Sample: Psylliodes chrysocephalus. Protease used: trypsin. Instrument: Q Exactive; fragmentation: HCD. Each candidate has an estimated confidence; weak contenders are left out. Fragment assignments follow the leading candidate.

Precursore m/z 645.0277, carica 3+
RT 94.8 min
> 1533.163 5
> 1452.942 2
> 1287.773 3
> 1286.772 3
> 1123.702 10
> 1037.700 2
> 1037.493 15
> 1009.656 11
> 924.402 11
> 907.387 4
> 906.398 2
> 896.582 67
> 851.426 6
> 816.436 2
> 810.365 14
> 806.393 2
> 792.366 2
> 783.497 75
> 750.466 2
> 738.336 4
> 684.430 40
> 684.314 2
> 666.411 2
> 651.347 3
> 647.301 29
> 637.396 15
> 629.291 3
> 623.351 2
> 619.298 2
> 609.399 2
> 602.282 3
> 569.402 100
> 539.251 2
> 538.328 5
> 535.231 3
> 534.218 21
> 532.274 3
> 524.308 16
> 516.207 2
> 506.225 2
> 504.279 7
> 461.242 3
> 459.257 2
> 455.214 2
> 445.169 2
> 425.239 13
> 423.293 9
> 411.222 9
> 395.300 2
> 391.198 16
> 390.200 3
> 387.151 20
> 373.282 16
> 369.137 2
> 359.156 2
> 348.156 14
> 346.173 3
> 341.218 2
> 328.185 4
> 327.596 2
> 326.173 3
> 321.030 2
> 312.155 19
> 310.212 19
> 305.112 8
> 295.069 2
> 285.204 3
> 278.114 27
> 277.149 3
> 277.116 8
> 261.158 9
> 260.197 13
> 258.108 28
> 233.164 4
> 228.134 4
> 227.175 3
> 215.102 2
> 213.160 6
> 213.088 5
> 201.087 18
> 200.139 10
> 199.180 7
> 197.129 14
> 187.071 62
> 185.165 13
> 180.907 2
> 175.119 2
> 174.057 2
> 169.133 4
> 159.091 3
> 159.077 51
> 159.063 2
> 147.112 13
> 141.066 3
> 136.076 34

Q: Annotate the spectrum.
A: y1 147.112, y2 260.197, y3 373.282, y5 569.402, y5^2+ 285.204, y6 684.430, y7 783.497, y8 896.582, y9 1009.656, y10 1123.702, y11 1286.772, b2 187.071, b3 258.108, b4 387.151, b5 534.218, b6 647.301, b7 810.365, b8 924.402, b9 1037.493, b4-H2O 369.137, b5-H2O 516.207, b6-H2O 629.291, b8-H2O 906.398, b8-NH3 907.387, a2 159.077, a4 359.156, a5 506.225, internal PV-CO 169.133, internal LV-CO 185.165, internal PV 197.129, internal IL-CO 199.180, internal NI-CO 200.139, internal AE 201.087, internal DP 213.088, internal LV 213.160, internal VD 215.102, internal IL 227.175, internal NI 228.134, internal FL-CO 233.164, internal FL 261.158, internal EF 277.116, internal YN 278.114, internal PVI 310.212, internal VDP 312.155, internal LVD 328.185, internal NIL 341.218, internal AEF 348.156, internal EFL 390.200, internal LYN 391.198, internal VDPV 411.222, internal PVIL 423.293, internal LVDP 425.239, internal AEFL 461.242, internal LYNI 504.279, Imm-Y 136.076, y11 M+1 1287.773

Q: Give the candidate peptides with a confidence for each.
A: DAAEFLYNILVDPVILK (99%)

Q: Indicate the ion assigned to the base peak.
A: At m/z 569.402: y5, corresponding to the last 5 residues (PVILK), charge 1+.

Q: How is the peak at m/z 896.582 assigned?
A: The ion observed at m/z 896.582 is y8. It represents the last 8 residues (LVDPVILK), charge 1+.

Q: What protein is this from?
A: Signal recognition particle receptor subunit beta (PSYICH_LOCUS11874, A0A9P0GEG0), residues 128 to 144.

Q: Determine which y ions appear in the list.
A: y1, y2, y3, y5, y6, y7, y8, y9, y10 and y11.